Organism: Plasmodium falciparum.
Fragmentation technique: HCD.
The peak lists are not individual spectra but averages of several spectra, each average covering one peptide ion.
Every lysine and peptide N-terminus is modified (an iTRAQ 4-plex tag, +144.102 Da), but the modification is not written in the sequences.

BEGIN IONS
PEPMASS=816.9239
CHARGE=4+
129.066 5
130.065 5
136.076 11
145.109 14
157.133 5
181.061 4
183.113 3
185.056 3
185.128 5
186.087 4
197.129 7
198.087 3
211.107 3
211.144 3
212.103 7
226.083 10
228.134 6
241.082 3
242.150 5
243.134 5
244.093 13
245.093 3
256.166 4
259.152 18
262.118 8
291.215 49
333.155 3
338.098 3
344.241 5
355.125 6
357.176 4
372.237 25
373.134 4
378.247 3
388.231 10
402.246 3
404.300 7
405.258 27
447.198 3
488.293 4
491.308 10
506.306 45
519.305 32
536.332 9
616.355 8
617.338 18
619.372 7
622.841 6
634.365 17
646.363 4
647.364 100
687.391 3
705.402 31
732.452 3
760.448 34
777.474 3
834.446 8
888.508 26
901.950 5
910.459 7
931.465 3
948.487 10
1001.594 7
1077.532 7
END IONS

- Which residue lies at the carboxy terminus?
  Lysine, i.e. K.

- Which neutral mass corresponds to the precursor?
  The calculation (m/z − 1.00728) × 4 returns 3263.666 Da.

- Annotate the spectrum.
  y1 = 291.215; y2 = 405.258; y3 = 506.306; y4 = 634.365; y5 = 705.402; y6 = 834.446; y7 = 948.487; y8 = 1077.532; b1 = 259.152; b2 = 372.237; b3 = 519.305; b4 = 647.364; b5 = 760.448; b6 = 888.508; b7 = 1001.594; y2-NH3 = 388.231; y3-H2O = 488.293; y4-H2O = 616.355; y4-NH3 = 617.338; y5-H2O = 687.391; y7-NH3 = 931.465; a2 = 344.241; a3 = 491.308; a4 = 619.372; a5 = 732.452; internal-AL-CO = 157.133; internal-AL = 185.128; internal-NA = 186.087; internal-NE-H2O = 226.083; internal-LN = 228.134; internal-QI = 242.150; internal-LE = 243.134; internal-NE = 244.093; internal-ALA = 256.166; internal-NF = 262.118; internal-FNA = 333.155; internal-NEE-H2O = 355.125; internal-LNE = 357.176; internal-NEE = 373.134; internal-NFNA = 447.198; tag ion = 145.109; internal-NE+i = 245.093

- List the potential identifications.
  NIFQIQLNEENFNALAALENEAQTNK
Reliability: almost certain, 99%

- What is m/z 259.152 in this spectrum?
  Peak m/z 259.152 -> b1: the first residue (N), charge 1+.

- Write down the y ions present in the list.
  y1, y2, y3, y4, y5, y6, y7 and y8.

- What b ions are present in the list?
  b1, b2, b3, b4, b5, b6 and b7.